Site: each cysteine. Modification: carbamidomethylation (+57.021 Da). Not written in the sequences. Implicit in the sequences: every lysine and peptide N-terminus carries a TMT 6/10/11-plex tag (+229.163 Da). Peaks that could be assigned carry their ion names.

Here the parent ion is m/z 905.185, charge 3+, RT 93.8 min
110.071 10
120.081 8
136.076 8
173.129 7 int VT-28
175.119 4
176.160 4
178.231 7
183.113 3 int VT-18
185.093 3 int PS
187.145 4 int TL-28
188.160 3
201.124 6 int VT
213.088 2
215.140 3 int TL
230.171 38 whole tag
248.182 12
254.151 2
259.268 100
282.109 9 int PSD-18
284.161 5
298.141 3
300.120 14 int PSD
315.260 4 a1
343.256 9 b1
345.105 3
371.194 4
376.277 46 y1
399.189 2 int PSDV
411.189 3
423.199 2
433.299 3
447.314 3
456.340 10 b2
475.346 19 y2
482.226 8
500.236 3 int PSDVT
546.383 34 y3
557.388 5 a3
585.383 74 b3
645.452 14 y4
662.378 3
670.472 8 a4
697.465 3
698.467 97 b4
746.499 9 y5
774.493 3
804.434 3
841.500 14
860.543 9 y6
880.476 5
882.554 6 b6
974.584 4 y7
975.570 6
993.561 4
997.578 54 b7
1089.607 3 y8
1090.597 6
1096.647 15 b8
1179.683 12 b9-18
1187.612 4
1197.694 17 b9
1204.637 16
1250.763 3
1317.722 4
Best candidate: LLEIPSDVTVTLNDNNTVAVK
Probability: 99%
Formula: C114[13C]8H207N27[15N]2O39
Organism: Bacillus subtilis
Measured neutral mass: 2712.533 Da
Order not shown by the fragments: P5-S6, V10-N13

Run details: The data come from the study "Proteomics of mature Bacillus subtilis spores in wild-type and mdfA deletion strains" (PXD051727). Sample organism: Bacillus subtilis PY79. Conditions of this sample: strain: PY79; material: mature spores; extract: high pH reversed-phase peptide fraction; fraction: 4. Protein digestion was performed with trypsin. MS/MS acquired on Orbitrap Fusion.